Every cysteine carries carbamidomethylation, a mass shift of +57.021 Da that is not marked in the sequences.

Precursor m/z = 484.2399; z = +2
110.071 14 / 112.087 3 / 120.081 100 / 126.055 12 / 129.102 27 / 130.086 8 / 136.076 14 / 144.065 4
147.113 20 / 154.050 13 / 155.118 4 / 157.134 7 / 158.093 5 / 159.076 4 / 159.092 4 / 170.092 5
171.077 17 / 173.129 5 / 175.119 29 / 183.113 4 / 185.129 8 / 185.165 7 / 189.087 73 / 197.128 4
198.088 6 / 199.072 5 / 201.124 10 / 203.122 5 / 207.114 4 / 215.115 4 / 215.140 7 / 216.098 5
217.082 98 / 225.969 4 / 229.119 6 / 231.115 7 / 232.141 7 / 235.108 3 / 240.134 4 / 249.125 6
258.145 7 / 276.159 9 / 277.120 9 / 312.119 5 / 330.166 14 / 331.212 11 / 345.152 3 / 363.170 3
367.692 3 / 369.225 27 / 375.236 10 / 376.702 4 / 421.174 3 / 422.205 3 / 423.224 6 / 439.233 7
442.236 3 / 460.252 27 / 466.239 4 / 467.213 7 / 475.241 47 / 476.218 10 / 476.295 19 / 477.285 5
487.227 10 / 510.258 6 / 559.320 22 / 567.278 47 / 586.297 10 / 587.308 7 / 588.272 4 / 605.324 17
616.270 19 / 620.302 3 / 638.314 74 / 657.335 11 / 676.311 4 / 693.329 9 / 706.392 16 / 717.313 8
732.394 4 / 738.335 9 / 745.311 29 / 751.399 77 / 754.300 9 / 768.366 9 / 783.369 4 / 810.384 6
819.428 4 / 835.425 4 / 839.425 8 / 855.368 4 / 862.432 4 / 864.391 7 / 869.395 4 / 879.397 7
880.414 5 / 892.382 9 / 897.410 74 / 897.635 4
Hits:
- SELAGSFEK (confidence 0.99)
Modified residues: none
Calculated monoisotopic mass: 966.4658 Da
Order not shown by the fragments: S1-E2
Peak labels: 120.08 F immonium; 129.10 y1-H2O; 130.09 y1-NH3; 147.11 y1; 157.13 internal LA-CO; 185.13 internal LA; 189.09 a2; 198.09 internal AGS-H2O; 199.07 b2-H2O; 207.11 internal SF-CO; 216.10 internal AGS; 217.08 b2; 235.11 internal SF; 249.13 internal FE-CO; 258.15 y2-H2O; 276.16 y2; 277.12 internal FE; 330.17 b3; 367.69 y7-NH3^2; 421.17 internal GSFE; 423.22 y3; 510.26 y4; 567.28 y5; 620.30 y6-H2O; 638.31 y6; 751.40 y7; 862.43 y8-H2O

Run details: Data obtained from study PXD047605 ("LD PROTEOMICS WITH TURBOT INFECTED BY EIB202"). Sample species: Scophthalmus maximus. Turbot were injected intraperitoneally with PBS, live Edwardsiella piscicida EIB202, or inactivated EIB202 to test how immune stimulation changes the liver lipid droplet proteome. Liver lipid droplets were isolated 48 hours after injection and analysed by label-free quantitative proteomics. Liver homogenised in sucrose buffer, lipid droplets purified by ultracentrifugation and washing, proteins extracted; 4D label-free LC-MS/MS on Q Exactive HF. The protease used was trypsin. For these measurements the instrument was Q Exactive HF and fragmentation was done by HCD.